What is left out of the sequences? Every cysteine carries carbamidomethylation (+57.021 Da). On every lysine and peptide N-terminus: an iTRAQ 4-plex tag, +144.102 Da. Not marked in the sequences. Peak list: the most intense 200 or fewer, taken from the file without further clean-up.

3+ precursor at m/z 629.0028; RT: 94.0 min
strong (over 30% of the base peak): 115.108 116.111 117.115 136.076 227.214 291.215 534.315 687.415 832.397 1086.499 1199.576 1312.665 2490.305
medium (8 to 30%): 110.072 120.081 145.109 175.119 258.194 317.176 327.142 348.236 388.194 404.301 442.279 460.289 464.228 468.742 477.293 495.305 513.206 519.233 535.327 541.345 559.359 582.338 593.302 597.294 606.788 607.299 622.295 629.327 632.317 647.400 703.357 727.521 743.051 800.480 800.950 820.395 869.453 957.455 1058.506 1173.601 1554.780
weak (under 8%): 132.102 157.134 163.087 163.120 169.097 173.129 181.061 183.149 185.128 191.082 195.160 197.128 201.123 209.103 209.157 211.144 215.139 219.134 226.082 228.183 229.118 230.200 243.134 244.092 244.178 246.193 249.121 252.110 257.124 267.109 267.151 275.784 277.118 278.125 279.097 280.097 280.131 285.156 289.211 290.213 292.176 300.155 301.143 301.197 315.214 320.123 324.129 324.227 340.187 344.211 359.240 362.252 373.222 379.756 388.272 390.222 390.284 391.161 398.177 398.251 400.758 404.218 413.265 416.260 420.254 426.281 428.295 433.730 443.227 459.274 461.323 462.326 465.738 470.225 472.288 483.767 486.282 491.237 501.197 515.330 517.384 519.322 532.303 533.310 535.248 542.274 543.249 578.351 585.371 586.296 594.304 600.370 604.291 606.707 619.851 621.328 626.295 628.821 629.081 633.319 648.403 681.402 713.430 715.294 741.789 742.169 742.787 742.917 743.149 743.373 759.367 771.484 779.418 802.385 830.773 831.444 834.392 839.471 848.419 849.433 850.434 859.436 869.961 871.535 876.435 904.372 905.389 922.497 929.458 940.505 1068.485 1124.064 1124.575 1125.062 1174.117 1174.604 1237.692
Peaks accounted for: reporter ion (115.11), reporter ion (116.11), reporter ion (117.12), immonium F (120.08), intact tag (145.11), y1 (291.22), y2 (348.24), b3 (388.19), y3-H2O (477.29), a4 (491.24), y3 (495.31), b4 (519.23), y4 (582.34), b5 (632.32), b5 iso1 (633.32), y5 (681.40), b6 (703.36), b7 (832.40), y7 (839.47)
Putative peptide: DAGMLAEITGTVSFGK [firm]
Elemental formula: C77[13C]6H137N19[15N]2O26S; Share of listed intensity explained: 27%; Bonds covered: 11 of 15; Protein match: DNA-directed RNA polymerase subunit beta' (rpoC, Q5F5R6); Protein's organism: Neisseria gonorrhoeae

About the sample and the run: Origin (species): Neisseria gonorrhoeae. The sample: material: cells; medium: GC agar; time: 20 h growth; extract: whole-cell lysate, tryptic peptides; itraq channels: reference strain ATCC 49226 (114) and three cephalosporin-resistant clinical isolates (115, 116, 117). Proteins were cut into peptides with trypsin. MS/MS acquired on Q Exactive.